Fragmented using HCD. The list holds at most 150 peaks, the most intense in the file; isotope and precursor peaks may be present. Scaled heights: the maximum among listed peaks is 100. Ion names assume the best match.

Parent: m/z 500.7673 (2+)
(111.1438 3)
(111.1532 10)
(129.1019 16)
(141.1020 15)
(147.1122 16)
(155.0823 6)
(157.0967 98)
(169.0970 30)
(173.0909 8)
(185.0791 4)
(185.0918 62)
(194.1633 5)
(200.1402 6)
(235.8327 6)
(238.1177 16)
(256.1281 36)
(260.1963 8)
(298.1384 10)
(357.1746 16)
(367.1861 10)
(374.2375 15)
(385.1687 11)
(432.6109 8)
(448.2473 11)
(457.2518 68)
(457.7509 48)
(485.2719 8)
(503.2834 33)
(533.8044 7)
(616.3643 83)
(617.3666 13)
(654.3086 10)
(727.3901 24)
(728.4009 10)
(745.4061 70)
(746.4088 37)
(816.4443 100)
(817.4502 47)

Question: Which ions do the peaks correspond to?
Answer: 816.4443 is y7, 157.0967 is a2, 616.3643 is y5, 745.4061 is y6, 457.2518 is y8++, 185.0918 is b2, 457.7509 is y8++ 13C, 817.4502 is y7 13C, 746.4088 is y6 13C, 256.1281 is b3, 503.2834 is y4, 169.0970 is int. PA, 727.3901 is y6-H2O, 238.1177 is b3-H2O, 357.1746 is a4, 147.1122 is y1, 129.1019 is y1-H2O, 141.1020 is int. PA-CO, 374.2375 is y3, 617.3666 is y5 13C, 448.2473 is y8-H2O++, 385.1687 is b4, 654.3086 is int. PAEIEN, 298.1384 is int. PAE, 485.2719 is y4-H2O, 260.1963 is y2

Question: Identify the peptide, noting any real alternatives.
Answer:
1. SPAEIENIK, probability 99%

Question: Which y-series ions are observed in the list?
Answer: y1, y2, y3, y4, y5, y6, y7 and y8.

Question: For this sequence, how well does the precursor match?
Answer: A theoretical m/z of 500.7691 puts the error at -3.6 ppm.

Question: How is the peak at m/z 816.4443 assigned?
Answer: The peak at m/z 816.4443 is y7: the last 7 residues (AEIENIK), charge 1+.

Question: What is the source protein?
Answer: Intraflagellar transport-associated protein (IFTAP, Q86VG3), residues 193 to 201.